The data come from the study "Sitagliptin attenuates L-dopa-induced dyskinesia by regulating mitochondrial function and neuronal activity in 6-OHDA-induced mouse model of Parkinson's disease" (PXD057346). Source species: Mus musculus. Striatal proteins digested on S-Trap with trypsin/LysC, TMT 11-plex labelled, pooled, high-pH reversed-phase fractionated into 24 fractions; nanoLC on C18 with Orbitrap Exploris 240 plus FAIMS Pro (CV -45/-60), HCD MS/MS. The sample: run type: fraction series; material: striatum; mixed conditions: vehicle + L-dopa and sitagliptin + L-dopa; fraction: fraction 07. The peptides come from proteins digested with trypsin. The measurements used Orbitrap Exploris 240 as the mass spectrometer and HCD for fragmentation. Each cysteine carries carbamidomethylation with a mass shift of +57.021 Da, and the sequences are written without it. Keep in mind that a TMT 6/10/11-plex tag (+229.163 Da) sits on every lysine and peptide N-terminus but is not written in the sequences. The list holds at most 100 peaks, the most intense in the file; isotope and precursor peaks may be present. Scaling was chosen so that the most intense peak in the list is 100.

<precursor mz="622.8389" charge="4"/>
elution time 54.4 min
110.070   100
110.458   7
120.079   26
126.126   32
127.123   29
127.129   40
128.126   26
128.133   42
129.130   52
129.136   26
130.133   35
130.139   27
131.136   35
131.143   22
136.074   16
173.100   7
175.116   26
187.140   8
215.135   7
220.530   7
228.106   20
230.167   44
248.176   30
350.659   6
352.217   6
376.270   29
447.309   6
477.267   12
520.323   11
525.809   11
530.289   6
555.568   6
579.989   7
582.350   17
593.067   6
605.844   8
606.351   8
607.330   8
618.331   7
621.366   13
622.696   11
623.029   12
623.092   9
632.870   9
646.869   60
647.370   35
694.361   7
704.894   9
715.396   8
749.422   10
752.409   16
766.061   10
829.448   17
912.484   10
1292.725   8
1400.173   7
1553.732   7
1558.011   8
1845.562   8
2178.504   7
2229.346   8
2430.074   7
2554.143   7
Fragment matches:
110.070,imm H
120.079,imm F
126.126,tag reporter
127.123,tag reporter
127.129,tag reporter
128.126,tag reporter
128.133,tag reporter
129.130,tag reporter
129.136,tag reporter
130.133,tag reporter
130.139,tag reporter
131.136,tag reporter
131.143,tag reporter
136.074,imm Y
187.140,TL-CO internal
215.135,TL internal
230.167,whole tag
376.270,y1
477.267,b11³⁺
520.323,y3
525.809,b8²⁺
582.350,b9²⁺
618.331,precursor-H2O⁴⁺
646.869,b10²⁺
647.370,b10²⁺ iso1
715.396,b11²⁺
749.422,y5
912.484,y6
1292.725,b10
Match: LRAPPNATLEHFYQTSGK (fairly confident, 90%)
Mass error: -15.0 ppm
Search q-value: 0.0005
Protein: Ceramide synthase 2 (Cers2, Q924Z4)
Protein positions: 76-93
Taxon: Mus musculus
Observed mass: 2487.326 Da
Order not fixed by the main ion series: L1-T8, Q14-T15, S16-G17